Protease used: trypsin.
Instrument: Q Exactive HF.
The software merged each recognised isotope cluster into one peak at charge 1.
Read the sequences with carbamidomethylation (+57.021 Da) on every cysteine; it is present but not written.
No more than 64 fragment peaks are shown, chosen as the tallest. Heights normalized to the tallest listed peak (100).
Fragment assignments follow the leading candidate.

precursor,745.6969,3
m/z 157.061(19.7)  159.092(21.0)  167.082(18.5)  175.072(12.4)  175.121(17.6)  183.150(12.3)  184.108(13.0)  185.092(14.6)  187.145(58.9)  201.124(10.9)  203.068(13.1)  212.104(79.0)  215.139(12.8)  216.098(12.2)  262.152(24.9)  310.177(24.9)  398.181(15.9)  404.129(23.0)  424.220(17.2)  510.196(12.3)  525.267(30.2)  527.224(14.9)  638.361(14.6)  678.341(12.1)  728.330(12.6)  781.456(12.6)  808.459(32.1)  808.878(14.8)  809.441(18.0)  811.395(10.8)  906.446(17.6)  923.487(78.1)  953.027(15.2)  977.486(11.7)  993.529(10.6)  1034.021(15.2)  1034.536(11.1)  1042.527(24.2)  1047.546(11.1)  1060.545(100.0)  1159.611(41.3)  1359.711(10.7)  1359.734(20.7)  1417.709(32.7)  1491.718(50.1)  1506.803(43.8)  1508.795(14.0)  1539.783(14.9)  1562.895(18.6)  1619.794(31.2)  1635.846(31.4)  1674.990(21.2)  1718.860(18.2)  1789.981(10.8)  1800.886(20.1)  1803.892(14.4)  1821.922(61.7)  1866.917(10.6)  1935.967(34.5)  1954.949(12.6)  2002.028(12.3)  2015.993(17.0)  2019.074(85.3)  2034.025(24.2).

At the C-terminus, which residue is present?
The residue is lysine (K).

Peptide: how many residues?
19 amino acid residues.

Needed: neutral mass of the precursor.
M = (m/z − 1.00728) × 3 = 2234.069 Da.

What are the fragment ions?
y9 at 1060.545; internal PN at 212.104; y8 at 923.487; y15 at 1821.922; internal IT-CO at 187.145; y13 at 1506.803; y10 at 1159.611; y16 at 1935.967; y7 at 808.459; y14 at 1635.846; y4 at 525.267; y2 at 310.177; y9-H2O at 1042.527; Imm-W at 159.092; y12 at 1359.734; y3 at 424.220; y17-NH3 at 2015.993; internal PNW at 398.181; internal PNWE at 527.224; b2 at 203.068; internal PN-CO at 184.108; internal IT at 215.139; a2 at 175.072; internal TN at 216.098; y17+++ at 678.341; internal SI at 201.124

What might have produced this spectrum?
SDPNWEFSIVHN(deam)GIITNYK
Estimated confidence: almost certain, 98%
Other possibilities: -